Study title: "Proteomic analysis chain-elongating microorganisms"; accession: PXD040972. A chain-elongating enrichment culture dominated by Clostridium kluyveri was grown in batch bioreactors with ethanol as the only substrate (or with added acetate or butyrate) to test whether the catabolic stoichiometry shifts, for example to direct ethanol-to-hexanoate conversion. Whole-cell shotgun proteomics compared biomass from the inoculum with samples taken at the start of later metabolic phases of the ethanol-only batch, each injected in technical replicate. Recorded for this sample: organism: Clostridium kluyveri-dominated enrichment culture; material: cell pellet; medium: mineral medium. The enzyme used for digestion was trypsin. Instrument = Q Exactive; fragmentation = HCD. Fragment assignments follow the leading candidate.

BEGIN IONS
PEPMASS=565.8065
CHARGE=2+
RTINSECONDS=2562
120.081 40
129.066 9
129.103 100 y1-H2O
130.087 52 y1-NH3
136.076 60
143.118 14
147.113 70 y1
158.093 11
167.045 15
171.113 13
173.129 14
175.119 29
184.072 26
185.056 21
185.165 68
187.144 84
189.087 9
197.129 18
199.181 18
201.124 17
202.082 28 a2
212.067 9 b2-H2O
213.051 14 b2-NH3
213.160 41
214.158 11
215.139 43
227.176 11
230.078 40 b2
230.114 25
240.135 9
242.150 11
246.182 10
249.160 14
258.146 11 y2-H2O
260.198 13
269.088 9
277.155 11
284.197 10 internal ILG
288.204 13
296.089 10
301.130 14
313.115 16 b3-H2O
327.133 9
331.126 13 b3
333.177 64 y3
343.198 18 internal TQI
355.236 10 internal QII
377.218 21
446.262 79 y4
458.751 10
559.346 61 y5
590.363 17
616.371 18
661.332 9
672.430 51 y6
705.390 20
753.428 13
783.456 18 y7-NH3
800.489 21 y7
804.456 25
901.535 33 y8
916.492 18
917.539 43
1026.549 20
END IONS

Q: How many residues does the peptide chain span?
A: 10 residues in total.

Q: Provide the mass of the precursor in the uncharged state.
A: The value is 1129.598 Da, the product of (m/z − 1.00728) and 2.

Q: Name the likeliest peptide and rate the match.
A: NDTQIILGEK
Confidence: 99%

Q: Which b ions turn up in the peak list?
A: b2 and b3.